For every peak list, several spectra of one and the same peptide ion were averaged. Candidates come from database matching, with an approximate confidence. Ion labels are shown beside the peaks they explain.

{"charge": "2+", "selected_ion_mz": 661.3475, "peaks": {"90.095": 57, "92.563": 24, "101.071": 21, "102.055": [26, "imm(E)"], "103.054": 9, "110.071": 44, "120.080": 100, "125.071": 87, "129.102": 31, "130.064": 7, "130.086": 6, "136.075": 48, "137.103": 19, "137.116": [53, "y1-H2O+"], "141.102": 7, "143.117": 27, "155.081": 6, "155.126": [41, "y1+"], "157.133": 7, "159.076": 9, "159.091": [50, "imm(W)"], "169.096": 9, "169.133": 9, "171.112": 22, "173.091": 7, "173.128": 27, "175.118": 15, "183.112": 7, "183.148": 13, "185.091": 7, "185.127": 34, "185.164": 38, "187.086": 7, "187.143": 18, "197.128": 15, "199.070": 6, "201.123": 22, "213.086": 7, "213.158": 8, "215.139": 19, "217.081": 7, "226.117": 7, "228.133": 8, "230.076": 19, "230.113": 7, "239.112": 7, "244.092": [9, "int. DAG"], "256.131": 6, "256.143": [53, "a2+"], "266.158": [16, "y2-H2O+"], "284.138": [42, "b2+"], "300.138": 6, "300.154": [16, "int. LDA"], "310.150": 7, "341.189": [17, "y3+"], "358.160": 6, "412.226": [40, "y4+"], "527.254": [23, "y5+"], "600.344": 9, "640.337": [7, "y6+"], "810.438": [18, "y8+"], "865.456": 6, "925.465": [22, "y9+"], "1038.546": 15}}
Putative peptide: PWIDGLLDAGEK[Label:13C(6)15N(2)] (99%)
PTMs: a heavy SILAC label on K12; Molecular formula: C54[13C]6H92N12[15N]2O19; Monoisotopic mass: 1320.6805 Da; Explained intensity: 32%; Cleavages seen: 8 of 11; From protein: Fructose-bisphosphate aldolase class 2 (fbaA, P0AB71); Stretches of unproven order: P1-W2, G5-L6, G10-E11

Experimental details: The sample is from Escherichia coli. Peptide fragmentation: HCD.